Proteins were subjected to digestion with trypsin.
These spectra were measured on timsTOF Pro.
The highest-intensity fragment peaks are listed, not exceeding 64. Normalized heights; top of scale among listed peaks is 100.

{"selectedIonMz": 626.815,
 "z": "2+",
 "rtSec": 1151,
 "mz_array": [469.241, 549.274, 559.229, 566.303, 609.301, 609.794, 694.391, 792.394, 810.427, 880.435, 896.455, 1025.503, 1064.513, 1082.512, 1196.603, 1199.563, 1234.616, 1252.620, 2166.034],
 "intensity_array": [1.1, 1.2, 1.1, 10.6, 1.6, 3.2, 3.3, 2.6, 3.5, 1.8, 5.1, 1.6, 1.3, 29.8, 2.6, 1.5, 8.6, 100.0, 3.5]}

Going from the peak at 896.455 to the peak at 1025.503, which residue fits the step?
Between the peaks lies a gap of 129.048, matching glutamate (E), for which the residue mass is 129.043.

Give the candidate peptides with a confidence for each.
{"GIGESDKPFFR": "99%"}

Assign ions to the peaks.
549.274 is y4-17, 559.229 is b6, 566.303 is y4, 694.391 is y5, 792.394 is y6-17, 896.455 is y7, 1025.503 is y8, 1064.513 is y9-18, 1082.512 is y9, 1252.620 is p

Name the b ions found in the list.
b6.